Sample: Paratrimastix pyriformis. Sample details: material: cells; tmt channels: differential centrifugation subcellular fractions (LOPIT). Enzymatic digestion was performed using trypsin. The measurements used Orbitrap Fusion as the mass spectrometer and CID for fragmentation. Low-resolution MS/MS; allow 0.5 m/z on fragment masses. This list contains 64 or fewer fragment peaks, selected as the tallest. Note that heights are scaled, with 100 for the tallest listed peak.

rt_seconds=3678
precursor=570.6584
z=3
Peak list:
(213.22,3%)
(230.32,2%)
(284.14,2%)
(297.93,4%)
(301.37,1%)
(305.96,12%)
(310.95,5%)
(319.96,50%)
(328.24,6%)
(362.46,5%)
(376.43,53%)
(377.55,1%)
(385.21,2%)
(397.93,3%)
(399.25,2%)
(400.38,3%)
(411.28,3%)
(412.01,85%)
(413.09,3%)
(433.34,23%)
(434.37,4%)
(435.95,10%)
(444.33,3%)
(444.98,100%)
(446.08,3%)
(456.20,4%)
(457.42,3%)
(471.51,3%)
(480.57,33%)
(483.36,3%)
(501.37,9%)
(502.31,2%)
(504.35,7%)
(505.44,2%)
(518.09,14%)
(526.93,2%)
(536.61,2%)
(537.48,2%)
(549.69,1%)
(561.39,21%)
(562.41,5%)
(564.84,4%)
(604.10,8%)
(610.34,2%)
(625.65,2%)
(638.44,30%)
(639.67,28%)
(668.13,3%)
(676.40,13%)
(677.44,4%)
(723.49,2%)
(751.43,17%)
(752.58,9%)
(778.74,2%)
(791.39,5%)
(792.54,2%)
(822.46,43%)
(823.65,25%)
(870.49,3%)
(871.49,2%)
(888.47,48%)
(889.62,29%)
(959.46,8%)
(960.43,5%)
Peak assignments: [(433.34, "y2"), (504.35, "y3"), (561.39, "y4"), (676.40, "y5"), (791.39, "y6"), (888.47, "y7"), (444.98, "y7++"), (959.46, "y8"), (480.57, "y8++"), (400.38, "b2"), (501.37, "b3"), (638.44, "b4"), (319.96, "b4++"), (751.43, "b5"), (822.46, "b6"), (412.01, "b6++"), (518.09, "b8++"), (604.10, "b10++"), (870.49, "y7-H2O"), (435.95, "y7-H2O++"), (483.36, "b3-H2O"), (376.43, "y1 or b5++"), (434.37, "y2 iso1"), (502.31, "b3 iso1"), (505.44, "y3 iso1"), (562.41, "y4 iso1"), (677.44, "y5 iso1"), (752.58, "b5 iso1"), (792.54, "y6 iso1"), (823.65, "b6 iso1"), (871.49, "y7-H2O iso1"), (889.62, "y7 iso1"), (960.43, "y8 iso1")]
Sequences that fit: {"[TMT6plex]-AVTHIAPDDGAGK[TMT6plex]": "very high"}
Modified residues: a TMT 6/10/11-plex tag on the N-terminus and a TMT 6/10/11-plex tag on K13 | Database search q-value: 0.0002 | Protein's organism: Paratrimastix pyriformis